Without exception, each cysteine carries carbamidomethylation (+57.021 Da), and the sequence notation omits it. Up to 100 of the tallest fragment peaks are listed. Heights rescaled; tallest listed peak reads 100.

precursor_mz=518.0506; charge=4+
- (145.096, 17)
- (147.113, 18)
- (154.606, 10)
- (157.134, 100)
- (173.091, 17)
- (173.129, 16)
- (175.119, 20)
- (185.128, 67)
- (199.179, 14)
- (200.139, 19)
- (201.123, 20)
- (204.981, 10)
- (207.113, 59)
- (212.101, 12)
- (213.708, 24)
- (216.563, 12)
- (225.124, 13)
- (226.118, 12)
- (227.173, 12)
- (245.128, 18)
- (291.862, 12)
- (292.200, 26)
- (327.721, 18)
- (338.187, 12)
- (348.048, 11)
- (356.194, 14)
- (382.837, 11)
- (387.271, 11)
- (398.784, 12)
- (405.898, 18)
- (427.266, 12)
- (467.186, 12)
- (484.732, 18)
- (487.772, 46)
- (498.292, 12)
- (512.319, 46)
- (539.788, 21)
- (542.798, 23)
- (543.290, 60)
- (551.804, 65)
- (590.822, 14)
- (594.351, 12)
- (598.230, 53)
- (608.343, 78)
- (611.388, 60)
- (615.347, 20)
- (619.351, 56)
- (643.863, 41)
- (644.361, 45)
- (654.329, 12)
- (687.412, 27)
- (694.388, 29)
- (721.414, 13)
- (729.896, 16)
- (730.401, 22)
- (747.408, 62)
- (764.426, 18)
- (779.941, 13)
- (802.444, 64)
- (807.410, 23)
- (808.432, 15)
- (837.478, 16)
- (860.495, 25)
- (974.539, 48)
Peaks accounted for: y1 = 175.119; y5 = 619.351; y6 = 747.408; y7 = 860.495; y8 = 974.539; y8++ = 487.772; y9++ = 551.804; y10++ = 608.343; y10+++ = 405.898; y11++ = 643.863; y12++ = 694.388; b2 = 185.128; b5 = 512.319; b6 = 611.388; b17+++ = 594.351; y9-H2O++ = 542.798; y9-NH3++ = 543.290; b9-NH3 = 837.478; a2 = 157.134; int(AT-CO) = 145.096; int(AT) = 173.091; int(AK) = 200.139; int(LQN) = 356.194; int(AKQV) = 427.266; y11++ M+1 = 644.361
Peptide: ALAKQVATALQNLQTKTNR
Est. probability: 99%
Modified residues: none | Intensity explained: 58% | Backbone bonds with an ion: 13 of 18 | Protein match: Vinculin (VCL, P18206) | Location: 461-479 | Measured neutral mass: 2068.173 Da | Residues whose order the peaks leave open: A1-L2, A3-Q5, T15-T17

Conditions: Biological source: Homo sapiens. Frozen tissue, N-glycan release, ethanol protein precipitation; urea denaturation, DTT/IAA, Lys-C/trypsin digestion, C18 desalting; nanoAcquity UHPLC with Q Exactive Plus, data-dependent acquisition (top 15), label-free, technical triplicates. Sample conditions: material: lung tissue; clinical group: lung adenocarcinoma tumor; method: nanoLC-MS/MS, Q Exactive Plus, data-dependent, label-free. The digest was prepared with trypsin. The technique used to fragment the peptides was HCD.